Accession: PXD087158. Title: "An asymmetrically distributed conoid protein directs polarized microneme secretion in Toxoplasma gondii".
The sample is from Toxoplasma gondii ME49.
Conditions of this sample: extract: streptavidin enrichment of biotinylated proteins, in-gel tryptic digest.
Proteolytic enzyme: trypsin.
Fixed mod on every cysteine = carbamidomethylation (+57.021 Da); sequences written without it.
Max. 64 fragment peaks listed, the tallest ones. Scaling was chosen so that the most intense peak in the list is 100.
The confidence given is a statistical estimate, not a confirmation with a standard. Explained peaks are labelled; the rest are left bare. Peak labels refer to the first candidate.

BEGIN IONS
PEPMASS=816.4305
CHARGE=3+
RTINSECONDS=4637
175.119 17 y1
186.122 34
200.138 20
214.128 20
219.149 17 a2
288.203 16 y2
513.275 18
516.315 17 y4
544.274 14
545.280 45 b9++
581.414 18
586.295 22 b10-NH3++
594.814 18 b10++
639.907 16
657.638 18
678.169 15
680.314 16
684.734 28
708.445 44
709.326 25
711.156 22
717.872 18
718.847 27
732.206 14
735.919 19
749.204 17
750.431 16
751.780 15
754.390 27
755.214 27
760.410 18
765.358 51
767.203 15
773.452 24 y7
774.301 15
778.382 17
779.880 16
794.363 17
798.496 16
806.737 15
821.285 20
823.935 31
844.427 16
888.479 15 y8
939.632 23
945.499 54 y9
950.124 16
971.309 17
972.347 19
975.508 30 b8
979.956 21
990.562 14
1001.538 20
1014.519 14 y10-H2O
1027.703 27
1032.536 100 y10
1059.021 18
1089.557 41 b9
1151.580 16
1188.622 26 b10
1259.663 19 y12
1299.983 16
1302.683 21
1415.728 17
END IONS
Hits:
  FVYAHFPINVNISGN[Deamidated]GTVVEIR [very strong]
Chemical formula: C113H171N29O32; Theoretical neutral mass: 2446.2645 Da; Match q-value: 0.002; Observed mass: 2446.270 Da